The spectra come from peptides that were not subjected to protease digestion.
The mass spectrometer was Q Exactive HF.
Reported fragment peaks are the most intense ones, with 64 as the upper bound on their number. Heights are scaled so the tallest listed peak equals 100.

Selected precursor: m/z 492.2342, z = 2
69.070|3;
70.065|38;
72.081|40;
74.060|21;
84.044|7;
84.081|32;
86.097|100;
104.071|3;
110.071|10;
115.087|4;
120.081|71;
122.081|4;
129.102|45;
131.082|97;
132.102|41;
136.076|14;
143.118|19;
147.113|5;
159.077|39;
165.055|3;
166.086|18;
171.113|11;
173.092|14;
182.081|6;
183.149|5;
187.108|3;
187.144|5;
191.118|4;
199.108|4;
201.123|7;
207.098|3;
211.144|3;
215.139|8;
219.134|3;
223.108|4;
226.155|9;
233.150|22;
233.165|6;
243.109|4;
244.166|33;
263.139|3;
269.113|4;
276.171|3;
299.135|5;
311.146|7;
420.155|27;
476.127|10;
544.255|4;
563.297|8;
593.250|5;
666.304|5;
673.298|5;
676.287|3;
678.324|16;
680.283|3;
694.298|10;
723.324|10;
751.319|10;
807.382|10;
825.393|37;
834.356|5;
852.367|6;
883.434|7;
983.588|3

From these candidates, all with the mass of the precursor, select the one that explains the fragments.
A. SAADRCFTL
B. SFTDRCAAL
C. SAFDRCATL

Final answer: C, SAFDRCATL.

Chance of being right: 99%
Marked peaks: imm. T 74.060, imm. L/I 86.097, imm. F 120.081, a2 131.082, y1 132.102, b2 159.077, AT internal 173.092, y2-18 215.139, y2 233.150, y5 563.297, y6 678.324, b6 680.283, a7 723.324, b7 751.319, y7-18 807.382, y7 825.393, b8-18 834.356, b8 852.367